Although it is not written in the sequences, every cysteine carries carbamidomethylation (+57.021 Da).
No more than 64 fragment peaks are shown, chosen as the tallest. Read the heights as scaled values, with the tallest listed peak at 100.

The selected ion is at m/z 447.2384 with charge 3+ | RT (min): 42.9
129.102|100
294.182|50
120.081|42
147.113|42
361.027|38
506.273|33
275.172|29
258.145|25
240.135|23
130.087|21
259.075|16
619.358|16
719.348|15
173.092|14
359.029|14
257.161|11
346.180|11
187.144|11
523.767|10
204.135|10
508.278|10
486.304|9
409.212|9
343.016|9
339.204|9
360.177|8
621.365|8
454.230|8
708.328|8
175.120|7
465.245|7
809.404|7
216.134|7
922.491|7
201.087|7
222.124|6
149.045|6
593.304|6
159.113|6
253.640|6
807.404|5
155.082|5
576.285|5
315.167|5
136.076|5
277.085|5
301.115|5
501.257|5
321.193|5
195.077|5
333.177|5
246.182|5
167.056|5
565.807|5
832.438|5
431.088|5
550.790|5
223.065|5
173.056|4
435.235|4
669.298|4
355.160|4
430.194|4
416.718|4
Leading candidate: [-17.0265]-QKVDQHLVDFK - very strong, 99%
Monoisotopic mass: 1338.6932 Da
Precursor error: +0.1 ppm
Matched intensity: 49%
Backbone bonds with an ion: 8 of 10
Protein: Apolipoprotein A-IV (A0A8C4DD04)
Protein positions: 218-228
Protein's organism: Dicentrarchus labrax
Neutral mass: 1338.693 Da
Peak identities: 147.11 is y1 +K; 294.18 is y2 +F; 409.21 is y3 +D; 508.28 is y4 +V; 621.37 is y5 +L; 501.26 is y8^2 +DQH; 550.79 is y9^2 +V; 240.14 is b2 +[-17.0265]-QK; 339.20 is b3 +V; 454.23 is b4 +D; 719.35 is b6 +QH; 360.18 is b6^2; 832.44 is b7 +L; 416.72 is b7^2; 523.77 is b9^2 +VD; 129.10 is y1-18; 130.09 is y1-17; 222.12 is b2-18; 321.19 is b3-18; 465.25 is HLVD internal; 120.08 is imm F

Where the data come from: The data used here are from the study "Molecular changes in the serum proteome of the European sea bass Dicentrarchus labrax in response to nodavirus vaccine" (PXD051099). Taxonomy: Dicentrarchus labrax. Sample details: material: blood serum. Enzyme used for proteolysis: trypsin. Source instrument: Orbitrap Exploris 480.